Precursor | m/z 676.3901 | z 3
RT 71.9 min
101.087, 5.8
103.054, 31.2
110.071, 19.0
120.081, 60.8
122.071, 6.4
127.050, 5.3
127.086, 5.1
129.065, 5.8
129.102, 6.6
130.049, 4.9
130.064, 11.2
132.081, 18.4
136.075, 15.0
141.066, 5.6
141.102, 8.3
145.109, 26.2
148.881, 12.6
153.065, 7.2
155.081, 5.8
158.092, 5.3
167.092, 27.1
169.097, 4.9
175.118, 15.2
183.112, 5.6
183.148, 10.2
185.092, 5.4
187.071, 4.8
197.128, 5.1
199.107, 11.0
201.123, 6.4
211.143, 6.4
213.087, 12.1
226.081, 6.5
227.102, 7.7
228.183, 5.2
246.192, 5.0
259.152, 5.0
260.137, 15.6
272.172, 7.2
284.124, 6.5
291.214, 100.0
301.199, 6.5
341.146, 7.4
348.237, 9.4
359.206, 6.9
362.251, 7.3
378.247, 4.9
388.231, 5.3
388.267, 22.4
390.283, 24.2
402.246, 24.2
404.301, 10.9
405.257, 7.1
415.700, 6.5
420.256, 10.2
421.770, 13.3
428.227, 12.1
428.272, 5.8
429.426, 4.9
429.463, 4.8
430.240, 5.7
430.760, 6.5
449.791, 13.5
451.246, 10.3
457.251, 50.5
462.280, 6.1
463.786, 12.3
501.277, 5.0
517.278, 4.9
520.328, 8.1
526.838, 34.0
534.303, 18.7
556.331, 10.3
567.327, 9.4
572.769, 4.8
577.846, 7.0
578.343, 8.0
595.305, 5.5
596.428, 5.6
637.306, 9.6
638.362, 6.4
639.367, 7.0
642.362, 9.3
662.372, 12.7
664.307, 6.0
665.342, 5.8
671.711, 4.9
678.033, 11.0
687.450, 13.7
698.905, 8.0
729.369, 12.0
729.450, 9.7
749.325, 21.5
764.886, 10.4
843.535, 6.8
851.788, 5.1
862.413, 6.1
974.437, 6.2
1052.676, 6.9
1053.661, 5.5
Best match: [iTRAQ4plex]-DVC[Carbamidomethyl]TELLPLIK[iTRAQ4plex]PQGR
Confidence: very strong, 99%
Theoretical neutral mass: 2026.1489 Da
Precursor error: -0.2 ppm
Explained intensity: 18%
Bonds covered: 9 of 14
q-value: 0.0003
From protein: Carbonyl reductase [NADPH] 1 (CBR1, P16152)
Species: Homo sapiens
Annotated peaks: 145.11 intact tag | 158.09 y(1)-NH3 | 175.12 y(1) | 260.14 b(1) | 359.21 b(2) | 421.77 y(6)++ | 457.25 y(4) | 526.84 y(8)++ | 729.45 y(5) | 749.33 b(5) | 862.41 b(6) | 1052.68 y(8)

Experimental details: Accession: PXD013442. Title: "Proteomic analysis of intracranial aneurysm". Origin (species): Homo sapiens. Sample details: material: brain vessel tissue; groups in itraq mix: control and three intracranial aneurysm subgroups (pooled). Protein cleavage by trypsin. Mass spectrometer: LTQ Orbitrap. Fragmentation method: HCD.